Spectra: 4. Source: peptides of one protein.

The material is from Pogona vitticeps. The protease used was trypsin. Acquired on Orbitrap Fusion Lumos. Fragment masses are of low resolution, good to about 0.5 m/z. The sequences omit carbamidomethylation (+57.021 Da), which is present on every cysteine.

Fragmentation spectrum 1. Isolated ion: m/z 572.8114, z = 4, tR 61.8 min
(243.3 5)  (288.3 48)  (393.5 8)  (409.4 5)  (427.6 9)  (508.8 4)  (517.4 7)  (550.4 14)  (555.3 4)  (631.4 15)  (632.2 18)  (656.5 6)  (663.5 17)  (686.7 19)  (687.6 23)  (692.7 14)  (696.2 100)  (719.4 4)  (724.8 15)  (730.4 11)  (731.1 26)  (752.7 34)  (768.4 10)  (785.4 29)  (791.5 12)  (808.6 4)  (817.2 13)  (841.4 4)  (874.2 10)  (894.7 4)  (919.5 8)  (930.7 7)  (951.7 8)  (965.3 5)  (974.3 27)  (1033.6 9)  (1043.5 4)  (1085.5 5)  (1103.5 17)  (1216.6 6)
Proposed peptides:
  VNKSINEIEDLNQKIFDLR - 0.99
Assigned peaks: y2 at 288.3; b7^2+ at 393.5; y8^2+ at 517.4; y4 at 550.4; y10^2+ at 631.4; b6 at 656.5; y5 at 663.5; y17^3+ at 692.7; y11^2+ at 696.2; y18-H2O^3+ or y18-NH3^3+ at 724.8; y18^3+ at 730.4; y12^2+ at 752.7; b7-NH3 at 768.4; b7 at 785.4; y6 at 791.5; y13^2+ at 817.2; y14^2+ at 874.2; y7 at 919.5; y15^2+ at 930.7; y16^2+ at 974.3; y8 at 1033.6

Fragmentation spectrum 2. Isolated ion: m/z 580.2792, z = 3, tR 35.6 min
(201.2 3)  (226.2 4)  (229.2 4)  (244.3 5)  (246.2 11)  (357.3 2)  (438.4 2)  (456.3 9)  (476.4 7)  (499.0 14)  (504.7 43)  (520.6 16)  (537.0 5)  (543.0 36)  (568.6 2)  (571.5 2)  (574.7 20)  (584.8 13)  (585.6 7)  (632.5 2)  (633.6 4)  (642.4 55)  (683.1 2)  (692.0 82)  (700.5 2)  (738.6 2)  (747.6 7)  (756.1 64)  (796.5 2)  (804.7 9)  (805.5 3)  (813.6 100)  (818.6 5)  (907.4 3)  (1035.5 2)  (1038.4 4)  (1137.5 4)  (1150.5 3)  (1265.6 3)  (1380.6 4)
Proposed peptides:
  IDKVDEERYDTEAR - 0.99
Assigned peaks: a2 at 201.2; y2 at 246.2; y4 at 476.4; b12^3+ or y12-NH3^3+ at 499.0; y12^3+ at 504.7; y8^2+ at 520.6; y13^3+ at 543.0; b5 at 571.5; y9^2+ at 584.8; y10-H2O^2+ at 633.6; y10^2+ at 642.4; y11^2+ at 692.0; b6 at 700.5; b12-H2O^2+ at 738.6; y12^2+ at 756.1; y13-H2O^2+ at 804.7; y13^2+ at 813.6; y9-H2O at 1150.5; y10-H2O at 1265.6

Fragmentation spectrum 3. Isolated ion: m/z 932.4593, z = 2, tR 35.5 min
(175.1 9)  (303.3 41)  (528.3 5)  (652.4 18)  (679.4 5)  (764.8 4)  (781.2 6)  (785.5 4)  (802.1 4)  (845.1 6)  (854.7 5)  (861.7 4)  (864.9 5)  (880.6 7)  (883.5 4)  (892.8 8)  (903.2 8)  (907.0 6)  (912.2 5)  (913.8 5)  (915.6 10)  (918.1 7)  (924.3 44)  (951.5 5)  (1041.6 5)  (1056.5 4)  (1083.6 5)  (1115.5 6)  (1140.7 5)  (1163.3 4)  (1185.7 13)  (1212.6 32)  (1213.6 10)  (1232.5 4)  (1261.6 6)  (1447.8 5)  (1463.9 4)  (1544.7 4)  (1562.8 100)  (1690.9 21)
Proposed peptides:
  SSANYRAYAVEPHDKR - 0.99
Assigned peaks: b2 or y1 at 175.1; y2 at 303.3; y5 at 652.4; b6 at 679.4; y7 at 880.6; y8 at 951.5; b10 at 1083.6; y10 at 1185.7; b11 at 1212.6; b11 M+1 at 1213.6; b14-NH3 at 1544.7

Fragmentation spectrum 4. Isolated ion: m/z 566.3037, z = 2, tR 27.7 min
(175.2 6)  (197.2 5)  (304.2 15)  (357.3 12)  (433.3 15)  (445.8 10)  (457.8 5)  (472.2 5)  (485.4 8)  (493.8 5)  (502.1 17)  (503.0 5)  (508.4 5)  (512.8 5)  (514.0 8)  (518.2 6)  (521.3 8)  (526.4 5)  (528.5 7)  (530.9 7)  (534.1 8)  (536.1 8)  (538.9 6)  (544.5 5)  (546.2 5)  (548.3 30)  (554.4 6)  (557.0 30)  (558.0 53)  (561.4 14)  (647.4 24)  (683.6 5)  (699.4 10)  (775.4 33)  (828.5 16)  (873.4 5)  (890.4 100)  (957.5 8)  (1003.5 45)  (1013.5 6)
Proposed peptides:
  KIDKVDEER - 0.99
Assigned peaks: y1 at 175.2; y2 at 304.2; b3 at 357.3; y3 at 433.3; y7^2+ at 445.8; b4 at 485.4; y8^2+ at 502.1; y4 at 548.3; parent-H2O^2+ at 557.0; y5 at 647.4; b6 at 699.4; y6 at 775.4; b7 at 828.5; y7-NH3 at 873.4; y7 at 890.4; b8 at 957.5; y8 at 1003.5

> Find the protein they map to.
Troponin I, cardiac muscle (TNNI3, A0ABM5EI20).

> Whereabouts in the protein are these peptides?
SSANYRAYAVEPHDKR (56-71), KIDKVDEER (137-145), IDKVDEERYDTEAR (138-151), VNKSINEIEDLNQKIFDLR (152-170).

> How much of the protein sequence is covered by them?
50 of 250 residues; coverage 20%.